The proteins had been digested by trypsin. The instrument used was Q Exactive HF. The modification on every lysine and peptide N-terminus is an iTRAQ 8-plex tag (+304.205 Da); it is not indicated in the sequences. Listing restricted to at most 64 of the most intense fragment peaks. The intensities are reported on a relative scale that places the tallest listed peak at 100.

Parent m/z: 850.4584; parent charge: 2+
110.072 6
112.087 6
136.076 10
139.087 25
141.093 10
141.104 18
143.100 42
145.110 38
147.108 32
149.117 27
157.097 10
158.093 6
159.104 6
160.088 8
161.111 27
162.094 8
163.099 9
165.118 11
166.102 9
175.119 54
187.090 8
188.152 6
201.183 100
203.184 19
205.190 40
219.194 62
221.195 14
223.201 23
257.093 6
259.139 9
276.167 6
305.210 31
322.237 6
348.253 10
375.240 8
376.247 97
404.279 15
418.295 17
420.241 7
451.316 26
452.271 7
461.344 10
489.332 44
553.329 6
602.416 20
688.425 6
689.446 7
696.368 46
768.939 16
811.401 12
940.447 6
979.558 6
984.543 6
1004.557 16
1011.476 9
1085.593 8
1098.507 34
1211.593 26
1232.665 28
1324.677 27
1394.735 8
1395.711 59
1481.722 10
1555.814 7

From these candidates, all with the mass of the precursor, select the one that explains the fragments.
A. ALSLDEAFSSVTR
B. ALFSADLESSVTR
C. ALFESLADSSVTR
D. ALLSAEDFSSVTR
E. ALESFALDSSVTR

D, ALLSAEDFSSVTR. Match counts for b and y ions: 11 for A, 7 for B, 7 for C, 15 for D and 7 for E.

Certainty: confident, 99%
Assignments: immonium R-17 (112.087); y1-17 (158.093); y1 (175.119); y2-17 (259.139); y2 (276.167); whole tag (305.210); a1 (348.253); y3 (375.240); b1 (376.247); a2 (461.344); b2 (489.332); b3 (602.416); b4 (689.446); y6 (696.368); y7 (811.401); y8 (940.447); b7 (1004.557); y9 (1011.476); y10 (1098.507); y11 (1211.593); y12 (1324.677)